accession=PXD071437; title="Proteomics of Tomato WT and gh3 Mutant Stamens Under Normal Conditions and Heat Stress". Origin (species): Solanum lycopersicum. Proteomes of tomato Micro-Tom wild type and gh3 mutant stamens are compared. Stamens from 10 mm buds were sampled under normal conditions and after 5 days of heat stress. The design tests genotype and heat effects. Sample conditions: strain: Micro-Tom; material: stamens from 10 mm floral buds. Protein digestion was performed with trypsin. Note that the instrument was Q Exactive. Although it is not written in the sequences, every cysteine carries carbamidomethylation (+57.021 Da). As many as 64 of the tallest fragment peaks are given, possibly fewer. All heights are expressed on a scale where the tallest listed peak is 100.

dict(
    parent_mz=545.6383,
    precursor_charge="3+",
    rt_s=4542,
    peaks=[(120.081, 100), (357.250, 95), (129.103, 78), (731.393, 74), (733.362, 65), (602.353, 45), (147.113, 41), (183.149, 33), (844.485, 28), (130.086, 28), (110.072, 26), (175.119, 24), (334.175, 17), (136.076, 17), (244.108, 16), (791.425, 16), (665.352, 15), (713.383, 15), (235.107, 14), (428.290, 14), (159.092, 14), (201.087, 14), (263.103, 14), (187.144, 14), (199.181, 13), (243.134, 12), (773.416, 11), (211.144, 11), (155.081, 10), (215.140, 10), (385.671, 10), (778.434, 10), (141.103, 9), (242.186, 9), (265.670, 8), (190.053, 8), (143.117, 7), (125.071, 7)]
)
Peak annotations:
ion	m/z
y1 +K	147.113
y3 +PI	357.250
y4 +A	428.290
y6 +SS	602.353
y7 +E	731.393
y8 +L	844.485
b2 +LK	242.186
b7	791.425
y1-18	129.103
y1-17	130.086
y7-18	713.383
b7-18	773.416
int. PI-28	183.149
int. TL-28	187.144
int. PI	211.144
int. TL	215.140
int. DF-28	235.107
int. LE	243.134
int. DF	263.103
int. FVS	334.175
Imm-F	120.081
Top candidate: LKDFVSTLESSAPIK (prob. 99%)
Modified residues: none | Mass error: +0.2 ppm | Intensity explained: 71% | Bond coverage: 7 of 14 | From protein: Serine hydroxymethyltransferase (LOC101254439, A0A3Q7FCE4) | Location: 473-487 | Species: Solanum lycopersicum | Stretches of unproven order: L1-K2, D3-T7, P13-I14